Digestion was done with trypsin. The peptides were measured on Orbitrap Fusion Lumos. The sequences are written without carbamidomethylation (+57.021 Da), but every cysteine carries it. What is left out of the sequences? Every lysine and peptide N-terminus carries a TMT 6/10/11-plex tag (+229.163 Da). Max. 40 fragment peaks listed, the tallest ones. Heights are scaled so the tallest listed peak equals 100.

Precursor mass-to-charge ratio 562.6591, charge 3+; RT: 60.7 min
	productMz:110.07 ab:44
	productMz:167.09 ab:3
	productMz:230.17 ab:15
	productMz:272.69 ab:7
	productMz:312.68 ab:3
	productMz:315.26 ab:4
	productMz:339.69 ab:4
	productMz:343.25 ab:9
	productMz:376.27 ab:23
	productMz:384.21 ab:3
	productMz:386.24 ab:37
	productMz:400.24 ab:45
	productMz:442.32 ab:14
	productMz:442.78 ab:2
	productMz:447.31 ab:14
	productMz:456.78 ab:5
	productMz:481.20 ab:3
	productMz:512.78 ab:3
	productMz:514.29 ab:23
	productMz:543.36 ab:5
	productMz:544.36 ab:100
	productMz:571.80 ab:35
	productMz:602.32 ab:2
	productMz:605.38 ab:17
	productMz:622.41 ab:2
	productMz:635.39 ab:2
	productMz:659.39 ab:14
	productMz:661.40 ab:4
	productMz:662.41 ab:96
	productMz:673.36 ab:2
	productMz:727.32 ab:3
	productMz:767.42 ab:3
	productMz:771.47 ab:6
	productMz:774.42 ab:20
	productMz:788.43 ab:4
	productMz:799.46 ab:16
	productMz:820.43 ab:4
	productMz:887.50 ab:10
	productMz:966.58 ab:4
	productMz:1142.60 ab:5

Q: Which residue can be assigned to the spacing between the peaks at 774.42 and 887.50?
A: The spacing comes out at 113.08. That corresponds to leucine or isoleucine (L/I), residue mass 113.08.

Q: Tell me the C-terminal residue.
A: K, that is, lysine.

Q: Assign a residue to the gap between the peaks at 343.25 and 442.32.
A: Delta = 99.07; match: valine (V) (residue mass 99.07).

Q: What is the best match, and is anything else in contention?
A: {"IVYGHLDDPAK": 0.99}

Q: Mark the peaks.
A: y1 376.27; y2 447.31; y3 544.36; y3++ 272.69; y4 659.39; y5 774.42; y6 887.50; y7++ 512.78; b1 343.25; b2 442.32; b3 605.38; b4 662.41; b5 799.46; b5++ 400.24; b6++ 456.78; b7++ 514.29; b8 1142.60; b8++ 571.80; a1 315.26; a5 771.47; int(HLDD) 481.20; immonium H 110.07; tag ion 230.17